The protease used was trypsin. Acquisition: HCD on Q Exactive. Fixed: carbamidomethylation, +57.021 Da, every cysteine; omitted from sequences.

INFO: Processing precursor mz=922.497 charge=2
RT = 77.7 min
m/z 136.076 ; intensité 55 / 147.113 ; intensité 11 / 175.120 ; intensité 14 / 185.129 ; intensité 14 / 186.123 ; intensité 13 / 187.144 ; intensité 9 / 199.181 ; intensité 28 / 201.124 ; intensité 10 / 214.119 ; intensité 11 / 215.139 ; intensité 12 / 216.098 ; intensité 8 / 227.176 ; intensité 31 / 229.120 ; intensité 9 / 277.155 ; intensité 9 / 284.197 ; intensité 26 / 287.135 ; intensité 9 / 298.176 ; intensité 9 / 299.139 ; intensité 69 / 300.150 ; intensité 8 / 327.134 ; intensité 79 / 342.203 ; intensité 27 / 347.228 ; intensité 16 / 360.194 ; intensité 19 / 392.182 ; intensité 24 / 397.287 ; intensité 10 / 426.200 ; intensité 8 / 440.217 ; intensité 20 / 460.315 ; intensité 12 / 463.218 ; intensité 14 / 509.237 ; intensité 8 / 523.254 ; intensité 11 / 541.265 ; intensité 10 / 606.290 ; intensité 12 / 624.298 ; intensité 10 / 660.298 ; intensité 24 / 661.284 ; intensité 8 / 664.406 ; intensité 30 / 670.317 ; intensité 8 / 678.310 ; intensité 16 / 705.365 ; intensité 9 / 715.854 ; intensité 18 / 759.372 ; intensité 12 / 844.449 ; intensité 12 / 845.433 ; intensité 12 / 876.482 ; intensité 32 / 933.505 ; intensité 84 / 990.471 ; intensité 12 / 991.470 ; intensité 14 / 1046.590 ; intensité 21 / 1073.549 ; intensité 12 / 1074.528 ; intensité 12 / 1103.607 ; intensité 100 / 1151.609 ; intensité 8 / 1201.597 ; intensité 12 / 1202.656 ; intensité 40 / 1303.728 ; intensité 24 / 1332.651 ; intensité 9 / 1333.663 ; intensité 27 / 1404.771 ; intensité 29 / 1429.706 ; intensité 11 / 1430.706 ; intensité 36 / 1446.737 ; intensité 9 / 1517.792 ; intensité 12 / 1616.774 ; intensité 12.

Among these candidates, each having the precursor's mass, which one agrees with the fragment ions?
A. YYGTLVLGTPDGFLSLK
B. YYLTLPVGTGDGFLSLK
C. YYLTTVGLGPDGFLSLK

(C)
Totals of matched b and y ions: 6 for A, 9 for B and 13 for C.

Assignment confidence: 0.99
Fragment assignments: {"y1": 147.113, "y3": 347.228, "y4": 460.315, "y6": 664.406, "y8": 876.482, "y9": 933.505, "y10": 1046.590, "y11": 1103.607, "y13": 1303.728, "y14": 1404.771, "b2": 327.134, "b3": 440.217, "b4": 541.265, "b4-18": 523.254, "b5-18": 624.298, "a2": 299.139, "int LT-28": 187.144, "int TV": 201.124, "int LT": 215.139, "int YL": 277.155, "immonium Y": 136.076}